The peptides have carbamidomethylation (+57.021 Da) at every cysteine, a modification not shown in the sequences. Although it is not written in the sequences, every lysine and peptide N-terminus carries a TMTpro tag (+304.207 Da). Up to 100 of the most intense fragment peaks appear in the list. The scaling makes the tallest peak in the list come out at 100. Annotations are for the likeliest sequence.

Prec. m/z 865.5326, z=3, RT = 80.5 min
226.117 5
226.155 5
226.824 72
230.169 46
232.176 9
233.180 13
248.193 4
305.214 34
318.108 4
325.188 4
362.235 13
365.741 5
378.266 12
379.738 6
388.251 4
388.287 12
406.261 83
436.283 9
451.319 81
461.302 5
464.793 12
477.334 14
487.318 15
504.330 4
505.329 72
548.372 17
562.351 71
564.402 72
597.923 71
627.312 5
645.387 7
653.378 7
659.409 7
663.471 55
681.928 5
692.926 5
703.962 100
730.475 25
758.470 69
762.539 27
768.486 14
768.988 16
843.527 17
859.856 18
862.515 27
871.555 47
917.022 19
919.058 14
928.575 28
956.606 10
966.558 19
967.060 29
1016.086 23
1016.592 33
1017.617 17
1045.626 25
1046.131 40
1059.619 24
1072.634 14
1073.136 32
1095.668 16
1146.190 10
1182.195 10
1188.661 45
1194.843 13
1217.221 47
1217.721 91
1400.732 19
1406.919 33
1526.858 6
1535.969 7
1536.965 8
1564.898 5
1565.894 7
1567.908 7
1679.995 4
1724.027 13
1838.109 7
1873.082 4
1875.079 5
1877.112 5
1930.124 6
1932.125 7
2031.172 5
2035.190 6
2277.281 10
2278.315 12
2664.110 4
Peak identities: 451.319 y1 +K, 564.402 y2 +L, 663.471 y3 +V, 762.539 y4 +V, 1194.843 y5 +K, 597.923 y5^2, 1406.919 y7 +PD, 703.962 y7^2, 1535.969 y8 +E, 768.486 y8^2, 1724.027 y10 +GM, 862.515 y10^2, 919.058 y11^2 +L, 1045.626 y14^2 +GPV, 406.261 b1 +T, 505.329 b2 +V, 562.351 b3 +G, 659.409 b4 +P, 758.470 b5 +V, 871.555 b6 +L, 928.575 b7 +G, 1059.619 b8 +M, 1188.661 b9 +E, 1400.732 b11 +PD, 917.022 b12^2 +K, 966.558 b13^2 +V, 2031.172 b14 +V, 1016.086 b14^2, 1072.634 b15^2 +L, 487.318 b2-H2O, 378.266 a1, 477.334 a2, 730.475 a5, 859.856 p-NH3^3, 318.108 internal-GME, 627.312 internal-PVLGME, 645.387 internal-PDK, 843.527 internal-PDKVV, 956.606 internal-PDKVVL, 305.214 tag ion, 768.988 y8^2+i, 967.060 b13^2+i, 1016.592 b14^2+i, 1046.131 y14^2+i, 1073.136 b15^2+i, 1536.965 y8+i
First choice: TVGPVLGMEPDKVVLK
Estimated confidence: very strong
PTMs: only the fixed ones | Precursor mass error: +2.4 ppm | Backbone bonds with an ion: 14 of 15 | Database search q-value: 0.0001 | Protein match: Penicillin-binding protein (Bd2460, Q6MKD9) | Protein positions: 101-116 | Taxon: Bdellovibrio bacteriovorus

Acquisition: Organism: Bdellovibrio bacteriovorus HD100. Sample details: strain: HD100 and K-12 MG1655; material: cell pellet; genotype: wild type; medium: Ca/HEPES buffer. Digestion: trypsin. The experiment used Orbitrap Fusion Lumos as its mass spectrometer.